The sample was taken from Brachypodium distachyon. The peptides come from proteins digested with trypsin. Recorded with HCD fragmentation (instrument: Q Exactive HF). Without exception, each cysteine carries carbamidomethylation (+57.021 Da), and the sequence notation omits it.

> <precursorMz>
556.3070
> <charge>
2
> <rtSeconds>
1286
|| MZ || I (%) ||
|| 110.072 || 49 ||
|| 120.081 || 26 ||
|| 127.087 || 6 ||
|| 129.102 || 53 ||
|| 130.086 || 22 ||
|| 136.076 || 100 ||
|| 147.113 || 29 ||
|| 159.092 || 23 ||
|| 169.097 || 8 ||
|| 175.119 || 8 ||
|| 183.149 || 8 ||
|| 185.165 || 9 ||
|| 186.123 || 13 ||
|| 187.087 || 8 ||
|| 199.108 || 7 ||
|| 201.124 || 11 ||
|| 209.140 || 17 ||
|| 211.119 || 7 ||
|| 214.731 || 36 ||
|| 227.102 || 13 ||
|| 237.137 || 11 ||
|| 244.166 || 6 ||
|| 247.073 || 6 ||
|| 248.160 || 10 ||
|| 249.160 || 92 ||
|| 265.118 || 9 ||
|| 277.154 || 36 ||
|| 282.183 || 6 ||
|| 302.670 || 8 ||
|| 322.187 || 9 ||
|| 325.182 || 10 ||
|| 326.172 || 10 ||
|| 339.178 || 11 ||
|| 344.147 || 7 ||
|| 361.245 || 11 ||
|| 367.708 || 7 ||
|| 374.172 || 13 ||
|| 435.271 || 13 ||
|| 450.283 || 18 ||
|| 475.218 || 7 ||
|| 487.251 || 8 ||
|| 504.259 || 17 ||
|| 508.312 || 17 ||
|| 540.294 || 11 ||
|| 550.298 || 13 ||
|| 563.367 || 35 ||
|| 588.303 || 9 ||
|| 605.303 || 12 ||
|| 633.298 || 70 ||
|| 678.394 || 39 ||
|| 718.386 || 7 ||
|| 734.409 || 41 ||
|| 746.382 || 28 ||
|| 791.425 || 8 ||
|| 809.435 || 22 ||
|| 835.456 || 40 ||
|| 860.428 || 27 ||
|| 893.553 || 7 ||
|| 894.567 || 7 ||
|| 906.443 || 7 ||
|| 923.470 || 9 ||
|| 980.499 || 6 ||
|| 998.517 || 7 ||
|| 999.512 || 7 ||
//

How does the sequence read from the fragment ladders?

Precursor record: m/z 556.3070 | charge 2+ | neutral mass 1110.599 Da.

y series, read from the C-terminus, beginning at water plus a proton (19.018):
y1 147.113: +128.095 = K
y2 248.160: +101.047 = T
y3 361.245: +113.085 = L/I
y4 508.312: +147.067 = F
y6 734.409: +226.097 = a gap consistent with E + P
y7 835.456: +101.047 = T
y8 998.517: +163.061 = Y
Last y -> MH+ (whole peptide): 113.09 = L/I

What the steps support is LYT<226.097>FLTK; they leave the rest open. Each L may be isoleucine.

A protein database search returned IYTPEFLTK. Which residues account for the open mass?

- PE: calculated 226.095, observed 226.097
Calculated mass 1110.596 Da; observed 1110.599 Da.

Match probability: 99%
Assigned peaks: 147.113 [y1], 248.160 [y2], 361.245 [y3], 508.312 [y4], 734.409 [y6], 367.708 [y6^2], 835.456 [y7], 998.517 [y8], 277.154 [b2], 129.102 [y1-H2O], 130.086 [y1-NH3], 249.160 [a2], 374.172 [int PEF], 475.218 [int TPEF], 588.303 [int PEFLT], 120.081 [imm F], 136.076 [imm Y], 999.512 [y8 isotope]